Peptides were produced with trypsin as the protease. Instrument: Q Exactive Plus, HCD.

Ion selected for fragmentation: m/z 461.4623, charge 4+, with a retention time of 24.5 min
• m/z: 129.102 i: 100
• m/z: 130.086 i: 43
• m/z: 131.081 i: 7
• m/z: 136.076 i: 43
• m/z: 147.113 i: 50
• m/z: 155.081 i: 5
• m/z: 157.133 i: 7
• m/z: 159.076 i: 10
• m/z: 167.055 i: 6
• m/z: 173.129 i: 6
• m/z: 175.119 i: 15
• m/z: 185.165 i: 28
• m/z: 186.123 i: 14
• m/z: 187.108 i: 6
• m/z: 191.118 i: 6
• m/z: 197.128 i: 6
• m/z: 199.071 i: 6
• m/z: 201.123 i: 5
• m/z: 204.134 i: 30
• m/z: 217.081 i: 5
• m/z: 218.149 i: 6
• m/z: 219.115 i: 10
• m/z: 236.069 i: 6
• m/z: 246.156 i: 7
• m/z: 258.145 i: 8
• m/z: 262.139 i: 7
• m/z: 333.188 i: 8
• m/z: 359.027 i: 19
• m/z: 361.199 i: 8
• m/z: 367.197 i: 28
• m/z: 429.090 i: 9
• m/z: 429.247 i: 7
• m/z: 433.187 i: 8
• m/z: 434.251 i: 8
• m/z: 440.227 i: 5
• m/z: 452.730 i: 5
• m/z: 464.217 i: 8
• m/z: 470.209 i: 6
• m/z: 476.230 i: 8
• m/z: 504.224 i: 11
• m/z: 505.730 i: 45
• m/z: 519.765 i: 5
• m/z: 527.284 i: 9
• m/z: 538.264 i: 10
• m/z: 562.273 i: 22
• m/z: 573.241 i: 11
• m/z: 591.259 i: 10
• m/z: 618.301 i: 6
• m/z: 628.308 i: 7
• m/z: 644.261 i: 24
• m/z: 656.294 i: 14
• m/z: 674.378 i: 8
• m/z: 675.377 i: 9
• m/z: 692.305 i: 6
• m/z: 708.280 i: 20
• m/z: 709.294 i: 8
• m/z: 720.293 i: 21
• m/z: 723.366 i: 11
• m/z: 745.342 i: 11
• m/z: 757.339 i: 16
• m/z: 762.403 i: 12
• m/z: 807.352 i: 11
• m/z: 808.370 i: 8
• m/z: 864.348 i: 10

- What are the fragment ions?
  y(1)-H2O 129.102 | y(1) 147.113 | y(9)++ 505.730 | Y immonium 136.076 | y(1)-NH3 130.086 | y(2) 204.134 | y(3) 367.197 | y(10)++ 562.273 | b(6) 720.293 | y(2)-H2O 186.123 | b(5)-H2O 573.241 | b(4) 504.224 | b(5) 591.259 | b(3) 433.187 | a(4) 476.230 | y(4)-H2O 464.217 | a(6) 692.305 | y(2)-NH3 187.108 | y(8)++ 470.209 | b(4)-CH4SO 440.227

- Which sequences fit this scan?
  {"M(ox)RQ(deam)ASEIAERDGDYGK": 0.98}

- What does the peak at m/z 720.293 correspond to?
  m/z 720.293: b(6), the first 6 residues (MRQASE), charge 1+.

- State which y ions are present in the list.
  y1, y2, y3, y8, y9 and y10.

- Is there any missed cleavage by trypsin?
  2 found, after R2 and R10.